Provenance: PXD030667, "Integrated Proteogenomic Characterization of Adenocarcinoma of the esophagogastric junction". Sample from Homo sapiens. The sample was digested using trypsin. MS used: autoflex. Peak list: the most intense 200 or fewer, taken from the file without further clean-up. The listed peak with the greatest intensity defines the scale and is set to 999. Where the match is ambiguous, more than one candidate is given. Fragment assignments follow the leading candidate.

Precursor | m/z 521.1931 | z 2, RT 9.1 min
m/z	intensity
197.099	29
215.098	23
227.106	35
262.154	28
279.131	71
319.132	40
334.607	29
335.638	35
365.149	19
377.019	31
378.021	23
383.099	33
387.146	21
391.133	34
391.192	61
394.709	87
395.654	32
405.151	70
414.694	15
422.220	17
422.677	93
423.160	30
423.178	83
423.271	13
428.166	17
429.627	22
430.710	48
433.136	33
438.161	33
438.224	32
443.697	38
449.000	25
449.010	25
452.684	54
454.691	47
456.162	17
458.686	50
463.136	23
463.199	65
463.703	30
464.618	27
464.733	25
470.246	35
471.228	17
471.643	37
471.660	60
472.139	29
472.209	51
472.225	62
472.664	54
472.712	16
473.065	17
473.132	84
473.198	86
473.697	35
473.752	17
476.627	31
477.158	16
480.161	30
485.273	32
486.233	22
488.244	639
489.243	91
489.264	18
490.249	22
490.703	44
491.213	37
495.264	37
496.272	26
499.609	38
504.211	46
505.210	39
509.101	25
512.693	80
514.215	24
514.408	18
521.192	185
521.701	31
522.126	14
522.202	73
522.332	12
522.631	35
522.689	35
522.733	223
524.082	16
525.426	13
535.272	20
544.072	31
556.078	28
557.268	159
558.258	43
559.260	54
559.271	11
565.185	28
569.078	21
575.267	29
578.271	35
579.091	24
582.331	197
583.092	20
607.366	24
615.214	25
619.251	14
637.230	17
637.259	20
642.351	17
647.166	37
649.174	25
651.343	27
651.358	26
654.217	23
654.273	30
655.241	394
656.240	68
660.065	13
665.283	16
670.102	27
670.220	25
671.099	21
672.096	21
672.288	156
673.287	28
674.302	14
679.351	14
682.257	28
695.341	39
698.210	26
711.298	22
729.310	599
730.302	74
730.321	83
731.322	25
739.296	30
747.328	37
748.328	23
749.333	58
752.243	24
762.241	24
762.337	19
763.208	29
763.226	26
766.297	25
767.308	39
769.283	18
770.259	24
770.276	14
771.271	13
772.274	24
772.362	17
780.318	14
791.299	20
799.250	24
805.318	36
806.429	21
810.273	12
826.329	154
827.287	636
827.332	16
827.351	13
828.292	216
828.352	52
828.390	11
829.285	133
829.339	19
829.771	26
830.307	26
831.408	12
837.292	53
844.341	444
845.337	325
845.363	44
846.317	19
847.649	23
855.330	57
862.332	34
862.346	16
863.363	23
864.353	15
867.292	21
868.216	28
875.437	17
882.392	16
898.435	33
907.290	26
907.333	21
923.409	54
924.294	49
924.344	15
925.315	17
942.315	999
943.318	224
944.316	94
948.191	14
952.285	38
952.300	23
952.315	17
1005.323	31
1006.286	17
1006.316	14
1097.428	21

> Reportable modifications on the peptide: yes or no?
Modified: yes (phosphorylation on S5).

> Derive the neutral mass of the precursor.
The m/z less the proton mass (1.00728), all multiplied by 2, is 1040.372 Da.

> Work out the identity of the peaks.
- y8, 942.315
- y4, 488.244
- y7, 827.287
- y7-H3PO4, 729.310
- y8-H3PO4, 844.341
- y5, 655.241
- y8-H3PO4 isotope, 845.337
- y8 isotope, 943.318
- y7 isotope, 828.292
- prec^2+, 521.192
- y5-H3PO4, 557.268
- y6-H3PO4, 672.288
- y8 2nd isotope, 944.316
- y8-H3PO4^2+, 422.677
- y4 isotope, 489.243
- y8-H3PO4^2+ isotope, 423.178
- y5 isotope, 656.240
- y3, 391.192
- y8^2+, 471.660
- prec-H3PO4^2+, 472.209
- y6-H3PO4 isotope, 673.287
- b7-H3PO4, 682.257
- y6, 770.259
- b2, 215.098
- y4 2nd isotope, 490.249
- b4, 387.146
- y5-H2O, 637.230
- prec-H3PO4^2+ isotope, 472.712

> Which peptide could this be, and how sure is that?
VDGDS(+79.97)PESR [high]

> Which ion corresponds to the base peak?
What appears at m/z 942.315 is y8, namely the last 8 residues (DGDSPESR), charge 1+.

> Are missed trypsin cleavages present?
None were missed.

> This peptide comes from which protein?
Integrin beta-4 (ITGB4, P16144), residues 1692 to 1700.